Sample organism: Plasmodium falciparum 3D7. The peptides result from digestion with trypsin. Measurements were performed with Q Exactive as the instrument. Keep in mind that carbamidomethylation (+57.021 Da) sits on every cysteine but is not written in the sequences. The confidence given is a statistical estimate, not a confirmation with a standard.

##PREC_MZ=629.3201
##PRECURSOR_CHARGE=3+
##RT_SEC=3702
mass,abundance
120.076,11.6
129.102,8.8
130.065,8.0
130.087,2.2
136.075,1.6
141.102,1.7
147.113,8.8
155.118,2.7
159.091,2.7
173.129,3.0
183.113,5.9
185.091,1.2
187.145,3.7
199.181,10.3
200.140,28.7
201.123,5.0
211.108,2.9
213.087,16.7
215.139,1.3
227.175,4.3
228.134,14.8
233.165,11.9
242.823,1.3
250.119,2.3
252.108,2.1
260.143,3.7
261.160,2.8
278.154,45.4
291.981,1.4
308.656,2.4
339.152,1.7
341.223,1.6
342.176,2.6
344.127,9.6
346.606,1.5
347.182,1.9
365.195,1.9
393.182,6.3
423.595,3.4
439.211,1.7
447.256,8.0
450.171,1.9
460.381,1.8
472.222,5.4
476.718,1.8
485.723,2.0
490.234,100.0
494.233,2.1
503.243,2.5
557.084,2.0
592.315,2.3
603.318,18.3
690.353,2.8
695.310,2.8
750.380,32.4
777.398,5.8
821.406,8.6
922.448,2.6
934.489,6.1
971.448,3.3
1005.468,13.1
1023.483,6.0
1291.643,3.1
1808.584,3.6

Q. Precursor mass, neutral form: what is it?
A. By the relation M = (m/z − 1.00728) × 3, M is 1884.938 Da.

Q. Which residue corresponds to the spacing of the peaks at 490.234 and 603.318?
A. The separation is 113.084, consistent with leucine or isoleucine (L/I) at residue mass 113.084.

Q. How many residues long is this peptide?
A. Residue count: 16.

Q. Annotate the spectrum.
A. y1 147.113, y2 278.154, y3 393.182, y4 490.234, y5 603.318, y6 750.380, b2 228.134, b3 342.176, b5 592.315, b7 821.406, b8 922.448, b9 1023.483, y1-H2O 129.102, y1-NH3 130.087, y2-H2O 260.143, y4-H2O 472.222, b2-NH3 211.108, b9-H2O 1005.468, b9-H2O^2 503.243, b12-NH3^2 690.353, a2 200.140, internal-PD-CO 185.091, internal-TI-CO 187.145, internal-PD 213.087, internal-TI 215.139, internal-IF-CO 233.165, internal-HN 252.108, internal-IF 261.160, internal-PDM 344.127, internal-NIH 365.195

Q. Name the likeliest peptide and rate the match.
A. NLNIHNDTTIFIPDMK
Chance of being right: 0.99